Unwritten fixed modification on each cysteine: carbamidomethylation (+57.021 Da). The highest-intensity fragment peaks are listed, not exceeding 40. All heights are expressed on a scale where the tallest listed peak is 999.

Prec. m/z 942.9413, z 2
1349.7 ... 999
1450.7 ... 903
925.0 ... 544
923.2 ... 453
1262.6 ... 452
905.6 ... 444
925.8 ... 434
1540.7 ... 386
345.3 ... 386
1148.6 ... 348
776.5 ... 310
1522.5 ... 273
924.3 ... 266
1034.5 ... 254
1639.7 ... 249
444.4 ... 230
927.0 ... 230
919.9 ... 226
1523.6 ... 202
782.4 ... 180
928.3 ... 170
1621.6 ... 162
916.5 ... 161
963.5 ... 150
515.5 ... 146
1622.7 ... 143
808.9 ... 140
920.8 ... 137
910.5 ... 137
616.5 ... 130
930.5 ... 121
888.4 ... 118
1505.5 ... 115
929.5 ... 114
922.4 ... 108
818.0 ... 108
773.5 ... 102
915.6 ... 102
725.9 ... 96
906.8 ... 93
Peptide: YSALTSNNEECTAVVAR
How sure: 99%
Modified residues: only the fixed ones; Chemical formula: C77H125N23O30S; Calculated mass: 1883.8683 Da; Backbone bonds with an ion: 14 of 16; Protein's organism: Saccharomyces cerevisiae
Interpreted peaks: y3 = 345.3, y4 = 444.4, y5 = 515.5, y6 = 616.5, y13++ = 725.9, y14-H2O++ = 773.5, y7 = 776.5, y14++ = 782.4, y15-H2O++ = 808.9, y15++ = 818.0, y8-NH3 = 888.4, y8 = 905.6, b9-NH3 = 963.5, y9 = 1034.5, y10 = 1148.6, y11 = 1262.6, y12 = 1349.7, y13 = 1450.7, b14 = 1540.7, b15 = 1639.7

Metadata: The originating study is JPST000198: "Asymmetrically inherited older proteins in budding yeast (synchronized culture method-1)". In terms of species, the sample is from Saccharomyces cerevisiae. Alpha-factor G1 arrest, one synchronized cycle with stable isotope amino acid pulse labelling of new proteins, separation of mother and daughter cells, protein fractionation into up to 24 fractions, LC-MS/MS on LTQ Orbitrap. Experimental condition: material: daughter cells; treatment: alpha-factor synchronization; time: one cell cycle after G1 release; fraction: fraction 5. Digestion enzyme: trypsin. Recorded on LTQ Orbitrap. Fragments were measured at unit resolution, so match them within 0.5 m/z.